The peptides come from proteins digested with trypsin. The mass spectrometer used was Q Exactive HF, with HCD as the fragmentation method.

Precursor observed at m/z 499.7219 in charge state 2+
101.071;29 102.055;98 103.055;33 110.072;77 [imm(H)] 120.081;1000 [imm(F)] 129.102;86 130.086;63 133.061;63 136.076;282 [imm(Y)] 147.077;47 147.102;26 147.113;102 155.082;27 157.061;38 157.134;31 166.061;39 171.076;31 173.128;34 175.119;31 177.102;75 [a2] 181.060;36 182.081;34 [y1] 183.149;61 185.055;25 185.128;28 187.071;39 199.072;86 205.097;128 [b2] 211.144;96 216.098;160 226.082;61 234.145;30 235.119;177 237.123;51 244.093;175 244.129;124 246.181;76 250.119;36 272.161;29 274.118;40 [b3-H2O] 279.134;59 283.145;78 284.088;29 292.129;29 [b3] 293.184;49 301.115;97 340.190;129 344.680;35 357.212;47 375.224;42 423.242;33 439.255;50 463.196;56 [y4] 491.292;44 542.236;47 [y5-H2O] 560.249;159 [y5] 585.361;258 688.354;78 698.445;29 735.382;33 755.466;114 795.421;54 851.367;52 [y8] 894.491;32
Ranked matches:
1. FGSFPHSGY [85%]
Monoisotopic mass: 997.4294 Da
Cleavages seen: 6 of 8
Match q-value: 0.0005
Measured neutral mass: 997.429 Da
Termini: one end was not made by the enzyme
Residues whose order the peaks leave open: H6-G8